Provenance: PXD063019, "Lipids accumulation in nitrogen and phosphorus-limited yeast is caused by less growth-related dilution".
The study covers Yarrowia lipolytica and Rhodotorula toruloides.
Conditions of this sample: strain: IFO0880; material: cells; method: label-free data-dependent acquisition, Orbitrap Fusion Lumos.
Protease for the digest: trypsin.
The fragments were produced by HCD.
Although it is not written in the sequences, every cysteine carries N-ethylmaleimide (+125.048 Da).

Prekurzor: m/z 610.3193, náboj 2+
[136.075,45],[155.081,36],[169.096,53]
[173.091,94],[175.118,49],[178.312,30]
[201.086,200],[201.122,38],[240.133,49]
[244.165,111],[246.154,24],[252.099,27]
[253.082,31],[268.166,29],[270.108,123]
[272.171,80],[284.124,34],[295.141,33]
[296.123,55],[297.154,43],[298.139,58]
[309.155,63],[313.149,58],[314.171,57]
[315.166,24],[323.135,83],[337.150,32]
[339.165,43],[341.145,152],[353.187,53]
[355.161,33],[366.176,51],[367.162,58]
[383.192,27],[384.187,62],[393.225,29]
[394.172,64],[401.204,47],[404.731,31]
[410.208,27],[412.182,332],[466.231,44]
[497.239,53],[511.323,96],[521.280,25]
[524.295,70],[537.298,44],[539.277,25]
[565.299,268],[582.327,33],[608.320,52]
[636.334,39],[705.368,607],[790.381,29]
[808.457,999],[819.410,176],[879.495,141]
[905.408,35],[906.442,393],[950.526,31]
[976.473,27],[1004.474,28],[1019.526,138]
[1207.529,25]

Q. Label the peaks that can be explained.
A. 244.165 y2 +PK; 511.323 y5 +PAV; 808.457 y8 +PAE; 404.731 y8²⁺; 879.495 y9 +A; 950.526 y10 +A; 524.295 y11²⁺ +P; 270.108 b3 +DGP; 341.145 b4 +A; 412.182 b5 +A; 976.473 b11; 252.099 b3-H2O; 323.135 b4-H2O; 394.172 b5-H2O; 313.149 a4; 384.187 a5; 240.133 PAA internal; 268.166 PAV internal; 297.154 GPAA internal; 298.139 PAE internal; 466.231 PAEPA internal; 565.299 PAEPAV internal

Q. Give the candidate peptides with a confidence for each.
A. DGPAAPAEPAVPK (confidence 99%)
Likely interfering peptide: AEISNPSQFAR [z=2] - 175.118 y1; 201.086 b2; 246.154 y2; 314.171 b3; 393.225 y3; 401.204 b4; 521.280 y4; 705.368 y6; 819.410 y7; 906.442 y8; 1019.526 y9